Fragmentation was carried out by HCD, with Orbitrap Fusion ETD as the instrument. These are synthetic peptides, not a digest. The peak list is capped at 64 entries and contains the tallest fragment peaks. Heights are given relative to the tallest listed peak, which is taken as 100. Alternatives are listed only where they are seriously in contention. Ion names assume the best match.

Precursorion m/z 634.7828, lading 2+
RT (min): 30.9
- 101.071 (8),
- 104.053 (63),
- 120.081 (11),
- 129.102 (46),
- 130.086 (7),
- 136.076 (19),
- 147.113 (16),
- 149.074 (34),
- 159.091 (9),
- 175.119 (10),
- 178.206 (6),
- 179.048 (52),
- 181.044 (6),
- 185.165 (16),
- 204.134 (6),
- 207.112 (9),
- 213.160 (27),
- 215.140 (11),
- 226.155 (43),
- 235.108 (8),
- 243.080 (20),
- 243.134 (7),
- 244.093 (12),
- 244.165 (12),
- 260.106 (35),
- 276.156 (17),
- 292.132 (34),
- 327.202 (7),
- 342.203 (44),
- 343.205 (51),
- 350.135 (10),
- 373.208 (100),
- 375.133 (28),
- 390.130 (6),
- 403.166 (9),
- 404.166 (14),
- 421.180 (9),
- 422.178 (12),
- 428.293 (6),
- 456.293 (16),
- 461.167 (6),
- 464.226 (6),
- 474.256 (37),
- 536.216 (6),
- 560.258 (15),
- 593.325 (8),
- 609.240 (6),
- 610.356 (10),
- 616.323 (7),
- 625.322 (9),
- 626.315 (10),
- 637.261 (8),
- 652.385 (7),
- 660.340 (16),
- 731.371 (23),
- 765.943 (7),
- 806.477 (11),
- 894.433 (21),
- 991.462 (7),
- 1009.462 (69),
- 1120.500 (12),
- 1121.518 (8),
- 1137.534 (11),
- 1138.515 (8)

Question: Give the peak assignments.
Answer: 276.156 y2; 373.208 y3; 474.256 y4; 660.340 y5; 731.371 y6; 894.433 y7; 1009.462 y8; 1137.534 y9; 260.106 b2; 375.133 b3; 609.240 b5; 1121.518 b9; 991.462 y8-H2O; 1120.500 y9-NH3; 560.258 y9-H2O^2+; 243.080 b2-NH3; 207.112 internal YA-CO; 226.155 internal PK; 235.108 internal YA; 244.093 internal QD; 327.202 internal TPK; 350.135 internal DYA; 536.216 internal DYAW; 101.071 imm. Q; 104.053 imm. M; 136.076 imm. Y; 159.091 imm. W

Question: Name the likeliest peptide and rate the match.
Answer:
1. MQDYAWTPKE [99%]

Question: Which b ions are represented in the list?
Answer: b2, b3, b5 and b9.

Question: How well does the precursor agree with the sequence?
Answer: Referenced to the computed m/z of 634.7844, the error is -2.6 ppm.

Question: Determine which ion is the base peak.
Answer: The peak at m/z 373.208 is the ion y3, which here means the last 3 residues (PKE), charge 1+.

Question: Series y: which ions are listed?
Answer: y2, y3, y4, y5, y6, y7, y8 and y9.